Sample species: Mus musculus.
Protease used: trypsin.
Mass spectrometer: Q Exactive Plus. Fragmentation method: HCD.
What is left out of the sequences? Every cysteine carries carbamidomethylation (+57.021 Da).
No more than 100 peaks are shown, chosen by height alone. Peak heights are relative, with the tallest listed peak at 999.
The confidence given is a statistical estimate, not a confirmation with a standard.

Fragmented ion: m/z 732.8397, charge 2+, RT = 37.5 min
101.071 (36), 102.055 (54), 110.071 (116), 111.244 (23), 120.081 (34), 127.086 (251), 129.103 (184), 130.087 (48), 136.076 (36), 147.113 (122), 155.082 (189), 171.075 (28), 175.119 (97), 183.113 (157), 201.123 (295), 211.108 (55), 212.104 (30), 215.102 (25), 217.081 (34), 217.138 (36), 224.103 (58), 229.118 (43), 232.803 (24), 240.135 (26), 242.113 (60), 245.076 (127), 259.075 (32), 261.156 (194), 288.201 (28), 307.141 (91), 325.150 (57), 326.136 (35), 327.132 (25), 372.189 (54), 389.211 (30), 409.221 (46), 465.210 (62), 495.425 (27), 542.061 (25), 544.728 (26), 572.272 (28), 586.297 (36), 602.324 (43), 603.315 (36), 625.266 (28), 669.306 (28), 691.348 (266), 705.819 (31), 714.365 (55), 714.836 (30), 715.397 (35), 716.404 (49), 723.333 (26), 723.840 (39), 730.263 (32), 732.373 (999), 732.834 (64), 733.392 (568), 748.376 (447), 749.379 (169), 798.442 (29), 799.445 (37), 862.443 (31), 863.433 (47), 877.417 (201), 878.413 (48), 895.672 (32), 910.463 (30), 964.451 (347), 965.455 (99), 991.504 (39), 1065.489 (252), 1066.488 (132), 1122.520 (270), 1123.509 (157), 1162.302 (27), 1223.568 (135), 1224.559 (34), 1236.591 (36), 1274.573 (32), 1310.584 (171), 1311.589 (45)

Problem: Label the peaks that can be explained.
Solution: 175.12 (y(1)+ +R) | 409.22 (y(3)+ +FS) | 691.35 (y(7)+) | 748.38 (y(8)+ +G) | 877.42 (y(9)+ +E) | 964.45 (y(10)+ +S) | 1065.49 (y(11)+ +T) | 1122.52 (y(12)+ +G) | 1223.57 (y(13)+ +T) | 155.08 (b(2)+ +GP) | 242.11 (b(3)+ +S) | 224.10 (b(3)-H2O+) | 325.15 (b(4)-H2O+) | 127.09 (a(2)+) | 723.84 (p-H2O++) | 212.10 (internal GPG) | 217.08 (internal SE) | 102.06 (E immonium) | 120.08 (F immonium) | 749.38 (y(8)+ 13C) | 878.41 (y(9)+ 13C) | 965.46 (y(10)+ 13C) | 1066.49 (y(11)+ 13C)

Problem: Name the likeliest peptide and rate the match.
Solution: GPSTGTSEGPGGAFSR
Match confidence: 0.99

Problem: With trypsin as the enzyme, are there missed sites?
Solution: The peptide contains none.

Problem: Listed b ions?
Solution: b2 and b3.

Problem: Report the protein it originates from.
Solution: WASH complex subunit 1 (Washc1, Q8VDD8), residues 435 to 450.